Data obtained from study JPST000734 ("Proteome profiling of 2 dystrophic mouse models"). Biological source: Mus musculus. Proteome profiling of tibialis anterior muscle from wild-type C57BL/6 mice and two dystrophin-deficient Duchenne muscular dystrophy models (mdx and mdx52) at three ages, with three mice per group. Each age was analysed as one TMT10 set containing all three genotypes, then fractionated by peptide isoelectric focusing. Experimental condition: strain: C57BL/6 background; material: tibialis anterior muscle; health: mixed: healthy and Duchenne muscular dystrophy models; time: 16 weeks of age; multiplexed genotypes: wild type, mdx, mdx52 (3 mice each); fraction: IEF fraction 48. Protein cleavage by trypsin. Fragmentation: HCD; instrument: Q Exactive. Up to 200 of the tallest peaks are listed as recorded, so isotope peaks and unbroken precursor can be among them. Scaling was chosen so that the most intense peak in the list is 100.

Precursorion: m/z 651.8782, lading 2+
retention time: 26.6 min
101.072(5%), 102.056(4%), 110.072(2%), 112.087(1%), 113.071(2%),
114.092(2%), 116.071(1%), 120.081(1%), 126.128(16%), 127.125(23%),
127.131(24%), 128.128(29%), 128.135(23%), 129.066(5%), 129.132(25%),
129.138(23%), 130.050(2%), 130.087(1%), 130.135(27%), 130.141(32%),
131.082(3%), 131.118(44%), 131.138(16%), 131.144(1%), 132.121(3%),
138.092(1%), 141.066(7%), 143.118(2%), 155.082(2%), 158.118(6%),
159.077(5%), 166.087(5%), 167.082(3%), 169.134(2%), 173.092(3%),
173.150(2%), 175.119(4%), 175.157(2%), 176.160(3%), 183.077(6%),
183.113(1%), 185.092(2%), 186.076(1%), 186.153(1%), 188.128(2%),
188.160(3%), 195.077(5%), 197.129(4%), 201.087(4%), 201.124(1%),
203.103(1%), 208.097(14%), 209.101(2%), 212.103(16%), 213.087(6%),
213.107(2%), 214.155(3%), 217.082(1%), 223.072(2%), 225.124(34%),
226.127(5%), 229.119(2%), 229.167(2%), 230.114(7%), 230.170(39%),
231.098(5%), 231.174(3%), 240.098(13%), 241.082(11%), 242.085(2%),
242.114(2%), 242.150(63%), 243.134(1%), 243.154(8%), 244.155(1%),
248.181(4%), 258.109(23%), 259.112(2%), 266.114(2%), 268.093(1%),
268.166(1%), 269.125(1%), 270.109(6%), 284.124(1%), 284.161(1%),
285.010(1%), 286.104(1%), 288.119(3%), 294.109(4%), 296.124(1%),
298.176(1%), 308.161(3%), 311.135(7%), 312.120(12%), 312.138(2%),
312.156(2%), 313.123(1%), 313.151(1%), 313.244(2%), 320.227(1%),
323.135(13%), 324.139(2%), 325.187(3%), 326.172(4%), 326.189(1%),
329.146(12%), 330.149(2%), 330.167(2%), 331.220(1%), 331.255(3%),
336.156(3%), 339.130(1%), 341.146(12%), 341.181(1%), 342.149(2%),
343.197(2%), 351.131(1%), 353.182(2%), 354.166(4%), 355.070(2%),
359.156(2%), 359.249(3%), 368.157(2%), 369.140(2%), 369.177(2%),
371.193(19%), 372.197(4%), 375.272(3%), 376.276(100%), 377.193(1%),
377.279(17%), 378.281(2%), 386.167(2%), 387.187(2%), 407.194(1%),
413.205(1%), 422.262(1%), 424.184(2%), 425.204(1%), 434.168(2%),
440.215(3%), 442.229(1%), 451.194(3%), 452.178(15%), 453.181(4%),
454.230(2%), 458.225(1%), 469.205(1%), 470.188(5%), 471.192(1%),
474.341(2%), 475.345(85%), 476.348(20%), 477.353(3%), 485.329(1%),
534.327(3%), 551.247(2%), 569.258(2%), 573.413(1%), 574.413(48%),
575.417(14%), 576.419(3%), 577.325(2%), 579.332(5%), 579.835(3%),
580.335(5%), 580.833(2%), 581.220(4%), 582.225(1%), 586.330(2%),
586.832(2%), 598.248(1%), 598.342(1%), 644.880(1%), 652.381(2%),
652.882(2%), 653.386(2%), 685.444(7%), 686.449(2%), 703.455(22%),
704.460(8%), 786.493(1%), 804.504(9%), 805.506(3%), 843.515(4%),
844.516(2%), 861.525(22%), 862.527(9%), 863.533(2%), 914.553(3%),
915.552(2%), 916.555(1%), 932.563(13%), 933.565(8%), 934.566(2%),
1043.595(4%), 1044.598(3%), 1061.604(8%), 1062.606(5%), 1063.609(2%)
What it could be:
* IQEAGTEVVK(tmt)	almost certain
Mods: a TMT 6/10/11-plex tag on K10
Calculated monoisotopic mass: 1301.7394 Da
Error: +1.9 ppm
Share of listed intensity explained: 76%
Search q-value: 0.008
Source protein: Malate dehydrogenase, mitochondrial (Mdh2, P08249)
Position in protein: 230-239
What each peak is:
- y1 +K(tmt), 376.28
- y2 +V, 475.35
- y3 +V, 574.41
- y4 +E, 703.46
- y5 +T, 804.50
- y6 +G, 861.53
- y7 +A, 932.56
- y8 +E, 1061.60
- b2 +IQ, 242.15
- b3 +E, 371.19
- b4 +A, 442.23
- y1-NH3, 359.25
- y4-H2O, 685.44
- y5-H2O, 786.49
- y6-H2O, 843.52
- y6-H2O(2+), 422.26
- y7-H2O, 914.55
- y8-H2O, 1043.60
- y9-H2O(2+), 586.33
- b2-NH3, 225.12
- b3-H2O, 353.18
- b3-NH3, 354.17
- b4-NH3, 425.20
- a2, 214.16
- a3, 343.20
- int(AG), 129.07
- int(GT-CO), 131.08
- int(GT-H2O), 141.07
- int(GT), 159.08
- int(EA-CO), 173.09
- int(EA-H2O), 183.08
- int(EA), 201.09
- int(EV-CO), 201.12
- int(TE-CO), 203.10
- int(AGT-H2O), 212.10
- int(TE-H2O), 213.09
- int(EV), 229.12
- int(AGT), 230.11
- int(TE), 231.10
- int(QE-H2O), 240.10
- int(QE), 258.11
- int(GTE-H2O), 270.11
- int(GTE), 288.12
- int(QEA-H2O), 311.14
- int(TEV-H2O), 312.16
- int(QEA), 329.15
- int(TEV), 330.17
- int(EAGT), 359.16
- int(QEAG), 386.17
- int(GTEV), 387.19
- immonium Q, 101.07
- immonium E, 102.06
- tag ion, 230.17
- reporter ion, 126.13
- reporter ion, 127.13
- reporter ion, 127.13
- reporter ion, 128.13
- reporter ion, 128.14
- reporter ion, 129.13
- reporter ion, 129.14
- reporter ion, 130.14
- reporter ion, 130.14
- reporter ion, 131.14
- reporter ion, 131.14
- int(AGT-H2O) M+1, 213.11
- b2-NH3 M+1, 226.13
- tag ion M+1, 231.17
- b2 M+1, 243.15
- b2 M+2, 244.16
- int(QE) M+1, 259.11
- int(QEA-H2O) M+1, 312.14
- int(QEA) M+1, 330.15
- b3 M+1, 372.20
- y1 M+1, 377.28
- y1 M+2, 378.28
- y2 M+1, 476.35
- y2 M+2, 477.35
- y3 M+1, 575.42
- y3 M+2, 576.42
- y9-H2O(2+) M+1, 586.83
- y4-H2O M+1, 686.45
- y4 M+1, 704.46
- y5 M+1, 805.51
- y6-H2O M+1, 844.52
- y6 M+1, 862.53
- y6 M+2, 863.53
- y7-H2O M+1, 915.55
- y7-H2O M+2, 916.56
- y7 M+1, 933.57
- y7 M+2, 934.57
- y8-H2O M+1, 1044.60
- y8 M+1, 1062.61
- y8 M+2, 1063.61